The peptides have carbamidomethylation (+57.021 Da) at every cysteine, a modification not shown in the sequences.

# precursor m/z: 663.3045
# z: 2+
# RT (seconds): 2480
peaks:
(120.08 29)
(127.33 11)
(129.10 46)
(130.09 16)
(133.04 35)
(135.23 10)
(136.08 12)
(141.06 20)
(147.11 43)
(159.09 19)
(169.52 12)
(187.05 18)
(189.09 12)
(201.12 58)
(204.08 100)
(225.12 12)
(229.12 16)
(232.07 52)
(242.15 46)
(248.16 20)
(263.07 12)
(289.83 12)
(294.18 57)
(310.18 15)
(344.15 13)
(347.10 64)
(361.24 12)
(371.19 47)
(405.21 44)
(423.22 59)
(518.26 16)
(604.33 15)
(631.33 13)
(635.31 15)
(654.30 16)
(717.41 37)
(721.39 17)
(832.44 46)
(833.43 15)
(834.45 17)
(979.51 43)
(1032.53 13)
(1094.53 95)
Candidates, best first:
1) CADFDLDQITK | 99%
Modified residues: only the fixed ones; Elemental formula: C56H88N14O21S; Protein's organism: Caenorhabditis elegans; Residues the ladder does not order: C1-A2, D7-Q8
Fragment assignments: y1 147.11; y2 248.16; y3 361.24; y5 604.33; y6 717.41; y7 832.44; y8 979.51; y9 1094.53; b2 232.07; b3 347.10; y1-H2O 129.10; y1-NH3 130.09; a1 133.04; a2 204.08; precursor-H2O++ 654.30; int DL-CO 201.12; int DL 229.12; int QI 242.15; int DLD 344.15; imm(F) 120.08

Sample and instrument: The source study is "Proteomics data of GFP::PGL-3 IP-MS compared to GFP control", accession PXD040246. Species sampled: Caenorhabditis elegans. Protein digestion was performed with trypsin. Acquisition details: instrument Orbitrap Exploris 480, fragmentation HCD.